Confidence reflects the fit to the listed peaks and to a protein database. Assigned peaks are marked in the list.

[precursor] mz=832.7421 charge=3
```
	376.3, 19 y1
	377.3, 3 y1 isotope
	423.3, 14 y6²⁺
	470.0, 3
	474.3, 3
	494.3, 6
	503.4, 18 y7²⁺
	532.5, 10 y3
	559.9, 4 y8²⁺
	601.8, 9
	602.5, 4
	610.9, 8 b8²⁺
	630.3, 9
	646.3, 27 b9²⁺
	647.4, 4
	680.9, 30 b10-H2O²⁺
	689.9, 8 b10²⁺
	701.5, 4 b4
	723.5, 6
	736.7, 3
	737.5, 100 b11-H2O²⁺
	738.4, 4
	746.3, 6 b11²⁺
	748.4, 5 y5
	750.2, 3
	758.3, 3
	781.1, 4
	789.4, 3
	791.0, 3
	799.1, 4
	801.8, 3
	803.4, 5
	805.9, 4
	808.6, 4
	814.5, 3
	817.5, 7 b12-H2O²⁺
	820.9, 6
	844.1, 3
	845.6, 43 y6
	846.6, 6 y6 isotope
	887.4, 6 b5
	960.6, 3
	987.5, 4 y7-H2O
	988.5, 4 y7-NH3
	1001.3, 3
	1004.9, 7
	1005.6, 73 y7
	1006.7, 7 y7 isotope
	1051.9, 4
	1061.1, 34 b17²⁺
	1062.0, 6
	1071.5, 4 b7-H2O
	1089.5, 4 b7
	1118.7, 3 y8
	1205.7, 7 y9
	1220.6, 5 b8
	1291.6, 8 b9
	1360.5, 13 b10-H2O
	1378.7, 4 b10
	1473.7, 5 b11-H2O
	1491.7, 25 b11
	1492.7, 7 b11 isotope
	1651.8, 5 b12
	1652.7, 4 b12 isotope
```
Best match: (tmt)-NEDLWDSMASIC(cam)PTDGVK(tmt)
Assignment confidence: 99%
Modified residues: a TMT 6/10/11-plex tag on the N-terminus, carbamidomethylation on C12 and a TMT 6/10/11-plex tag on K18 | Error: -1.3 ppm | Share of listed intensity explained: 81% | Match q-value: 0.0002 | Protein match: Endoplasmic reticulum aminopeptidase 1 (ERAP1, Q9NZ08) | Observed mass: 2495.204 Da

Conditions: The analysed material came from Homo sapiens. The protease used was trypsin. The measurements used Orbitrap Fusion Lumos as the mass spectrometer and CID for fragmentation. Fragment masses are of low resolution, good to about 0.5 m/z.